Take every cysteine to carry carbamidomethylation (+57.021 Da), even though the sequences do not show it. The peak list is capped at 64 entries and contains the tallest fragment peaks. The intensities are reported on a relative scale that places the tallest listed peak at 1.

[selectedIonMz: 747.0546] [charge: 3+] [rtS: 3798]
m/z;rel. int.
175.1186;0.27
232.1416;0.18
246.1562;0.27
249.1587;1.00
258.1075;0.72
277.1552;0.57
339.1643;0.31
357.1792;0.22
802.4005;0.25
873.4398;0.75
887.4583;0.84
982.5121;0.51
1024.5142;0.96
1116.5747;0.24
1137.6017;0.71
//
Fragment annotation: 249.1587 (a2), 1024.5142 (b19-NH3^2), 873.4398 (y8), 277.1552 (b2), 339.1643 (int. EVQ-H2O), 246.1562 (y2), 175.1186 (y1), 802.4005 (y7), 1116.5747 (b10), 357.1792 (int. EVQ)
Sequences that fit:
  LYAESLRGPEHLAEVQAEAR (good)
Elemental formula: C97H155N29O32
Calculated monoisotopic mass: 2238.1393 Da
Mass error: +1.2 ppm
Precursor neutral mass: 2238.142 Da

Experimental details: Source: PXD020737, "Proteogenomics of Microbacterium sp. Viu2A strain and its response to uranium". This sample is of Microbacterium sp. origin. Sample details: strain: Viu2A. Digestion enzyme: trypsin. These spectra were measured on Q Exactive HF.